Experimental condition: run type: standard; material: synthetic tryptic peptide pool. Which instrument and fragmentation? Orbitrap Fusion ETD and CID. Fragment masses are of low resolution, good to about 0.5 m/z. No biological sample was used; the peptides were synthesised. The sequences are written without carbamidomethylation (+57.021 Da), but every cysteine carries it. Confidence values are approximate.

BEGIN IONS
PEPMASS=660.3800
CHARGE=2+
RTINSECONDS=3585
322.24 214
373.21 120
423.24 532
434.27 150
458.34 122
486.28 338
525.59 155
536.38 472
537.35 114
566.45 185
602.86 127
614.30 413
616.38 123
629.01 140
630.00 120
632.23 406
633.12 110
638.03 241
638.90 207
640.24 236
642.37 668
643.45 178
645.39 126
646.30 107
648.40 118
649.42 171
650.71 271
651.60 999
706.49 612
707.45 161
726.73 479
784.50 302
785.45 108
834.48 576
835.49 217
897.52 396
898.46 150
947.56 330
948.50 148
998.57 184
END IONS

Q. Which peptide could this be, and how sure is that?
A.
1) GMALLQGLLTFR [near certain]

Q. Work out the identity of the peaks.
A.
ion	m/z
y2	322.24
b4	373.21
y3	423.24
a5	458.34
b5	486.28
y4	536.38
y4 13C	537.35
y10²⁺	566.45
b6	614.30
y5	649.42
parent-H2O²⁺	651.60
y6	706.49
y6 13C	707.45
b8	784.50
b8 13C	785.45
y7	834.48
y7 13C	835.49
b9	897.52
b9 13C	898.46
y8	947.56
y8 13C	948.50
b10	998.57

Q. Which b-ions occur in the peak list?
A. b4, b5, b6, b8, b9 and b10.

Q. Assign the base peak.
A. The peak at m/z 651.60 is the ion parent-H2O²⁺, which here means the whole peptide after loss of water.

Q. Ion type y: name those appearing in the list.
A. y2, y3, y4, y5, y6, y7, y8 and y10.